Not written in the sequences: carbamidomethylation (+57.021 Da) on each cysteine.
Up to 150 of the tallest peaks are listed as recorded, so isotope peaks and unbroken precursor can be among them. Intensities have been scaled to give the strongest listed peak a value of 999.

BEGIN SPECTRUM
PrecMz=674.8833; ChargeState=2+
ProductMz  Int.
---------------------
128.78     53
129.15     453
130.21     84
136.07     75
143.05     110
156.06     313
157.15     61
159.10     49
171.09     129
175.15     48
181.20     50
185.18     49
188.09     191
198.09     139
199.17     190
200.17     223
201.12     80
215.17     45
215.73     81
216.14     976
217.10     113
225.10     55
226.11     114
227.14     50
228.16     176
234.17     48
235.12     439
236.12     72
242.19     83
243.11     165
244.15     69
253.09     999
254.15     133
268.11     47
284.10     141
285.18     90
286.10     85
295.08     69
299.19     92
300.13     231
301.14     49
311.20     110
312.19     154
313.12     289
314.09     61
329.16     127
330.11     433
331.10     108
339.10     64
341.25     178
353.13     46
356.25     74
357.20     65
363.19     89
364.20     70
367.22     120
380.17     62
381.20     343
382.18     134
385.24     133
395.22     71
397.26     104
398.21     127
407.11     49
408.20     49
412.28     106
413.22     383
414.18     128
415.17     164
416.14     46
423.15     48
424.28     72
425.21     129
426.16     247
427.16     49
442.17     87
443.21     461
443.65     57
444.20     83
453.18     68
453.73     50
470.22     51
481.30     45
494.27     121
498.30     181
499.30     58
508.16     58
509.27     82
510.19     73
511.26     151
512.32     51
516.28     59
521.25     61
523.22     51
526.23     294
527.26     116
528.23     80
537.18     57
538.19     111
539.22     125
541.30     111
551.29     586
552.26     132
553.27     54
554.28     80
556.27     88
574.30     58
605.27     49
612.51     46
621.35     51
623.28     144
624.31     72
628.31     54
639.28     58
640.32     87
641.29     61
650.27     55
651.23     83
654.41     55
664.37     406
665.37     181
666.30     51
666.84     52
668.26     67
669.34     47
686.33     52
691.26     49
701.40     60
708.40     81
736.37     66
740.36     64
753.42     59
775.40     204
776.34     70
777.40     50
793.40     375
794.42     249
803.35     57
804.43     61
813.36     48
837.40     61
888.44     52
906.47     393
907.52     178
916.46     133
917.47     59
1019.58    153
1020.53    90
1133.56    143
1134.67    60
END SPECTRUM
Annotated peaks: 156.06 -> y(1) +H; 253.09 -> y(2) +P; 381.20 -> y(3) +K; 494.27 -> y(4) +L; 551.29 -> y(5) +G; 664.37 -> y(6) +L; 793.40 -> y(7) +E; 397.26 -> y(7)++; 906.47 -> y(8) +L; 1019.58 -> y(9) +L; 1133.56 -> y(10) +N; 216.14 -> b(2) +NT; 330.11 -> b(3) +N; 443.21 -> b(4) +L; 556.27 -> b(5) +L; 235.12 -> y(2)-H2O; 363.19 -> y(3)-H2O; 775.40 -> y(7)-H2O; 198.09 -> b(2)-H2O; 312.19 -> b(3)-H2O; 313.12 -> b(3)-NH3; 425.21 -> b(4)-H2O; 426.16 -> b(4)-NH3; 538.19 -> b(5)-H2O; 539.22 -> b(5)-NH3; 668.26 -> b(6)-NH3; 837.40 -> b(8)-H2O; 188.09 -> a(2); 415.17 -> a(4); 427.16 -> b(4)-NH3 isotope; 552.26 -> y(5) isotope; 665.37 -> y(6) isotope; 794.42 -> y(7) isotope; 907.52 -> y(8) isotope; 1020.53 -> y(9) isotope; 1134.67 -> y(10) isotope
Call: NTNLLELGLKPH
Probability correct: 99%
Alternative assignments: none close
Molecular formula: C60H101N17O18
Calculated mass: 1347.7510 Da
Intensity explained: 48%
Bond coverage: 10 of 11
Neutral mass: 1347.752 Da
Cleavage: one end was not made by the enzyme

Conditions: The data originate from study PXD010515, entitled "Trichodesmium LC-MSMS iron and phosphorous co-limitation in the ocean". The biological source of the sample is Trichodesmium erythraeum IMS101. The sample: strain: IMS101. The peptides result from digestion with trypsin. Run on Orbitrap Fusion. The fragment scans are low resolution (about ±0.5 m/z).